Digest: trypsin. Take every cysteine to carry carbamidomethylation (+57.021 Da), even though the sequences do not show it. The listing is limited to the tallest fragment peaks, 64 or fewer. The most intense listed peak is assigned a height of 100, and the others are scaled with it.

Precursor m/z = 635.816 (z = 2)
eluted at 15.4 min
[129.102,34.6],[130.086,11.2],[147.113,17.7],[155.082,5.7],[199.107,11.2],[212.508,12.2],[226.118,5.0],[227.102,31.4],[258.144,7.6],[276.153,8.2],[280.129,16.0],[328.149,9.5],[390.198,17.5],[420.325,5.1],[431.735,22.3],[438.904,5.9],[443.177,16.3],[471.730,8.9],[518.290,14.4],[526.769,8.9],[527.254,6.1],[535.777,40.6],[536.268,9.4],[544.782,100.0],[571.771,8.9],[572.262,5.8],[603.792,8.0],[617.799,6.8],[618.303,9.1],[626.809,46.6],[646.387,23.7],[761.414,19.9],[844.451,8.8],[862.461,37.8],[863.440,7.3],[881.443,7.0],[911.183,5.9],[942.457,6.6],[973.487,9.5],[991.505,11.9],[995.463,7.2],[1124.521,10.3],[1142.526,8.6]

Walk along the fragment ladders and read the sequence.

From precursor m/z 635.816 and charge 2+, the neutral mass comes to 1269.617 Da.

y ladder from the C-terminus, baseline water + proton = 19.018:
y1 147.113: +128.095 = K
y2 276.153: +129.040 = E
y3 390.198: +114.045 = N
y4 518.290: +128.092 = K
y5 646.387: +128.097 = K
y6 761.414: +115.027 = D
y7 862.461: +101.047 = T
y8 991.505: +129.044 = E
Beyond the last y ion, up to the whole peptide (MH+): 279.12 = a gap (residues unknown)

b fragments, read from the N-terminus, starting with one proton (1.007):
b? 280.129: +279.122 = a gap (residues unknown)
b? 881.443: +601.314 = a gap (residues unknown)
b? 1124.521: +243.078 = a gap that may be D + Q, or E + N (this step gives no order)
Delta (MH+ - H2O - last b): 128.09 = K

Reading, N- to C-terminus: [gap 279.122]ETDKKNEK (unresolved stretches are given as masses).

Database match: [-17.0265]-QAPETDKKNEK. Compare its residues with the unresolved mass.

279.122: [-17.0265]-QAP, 279.122 by calculation
Peptide mass: 1269.620 Da (calculated).

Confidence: high
Peak annotations: 147.113 -> y1; 276.153 -> y2; 390.198 -> y3; 518.290 -> y4; 646.387 -> y5; 761.414 -> y6; 862.461 -> y7; 431.735 -> y7(2+); 991.505 -> y8; 544.782 -> y9(2+); 280.129 -> b3; 881.443 -> b8; 1124.521 -> b10; 129.102 -> y1-H2O; 130.086 -> y1-NH3; 258.144 -> y2-H2O; 844.451 -> y7-H2O; 973.487 -> y8-H2O; 535.777 -> y9-H2O(2+); 536.268 -> y9-NH3(2+); 155.082 -> a2; 626.809 -> parent-H2O(2+); 199.107 -> internal PE-CO; 227.102 -> internal PE; 328.149 -> internal PET; 443.177 -> internal PETD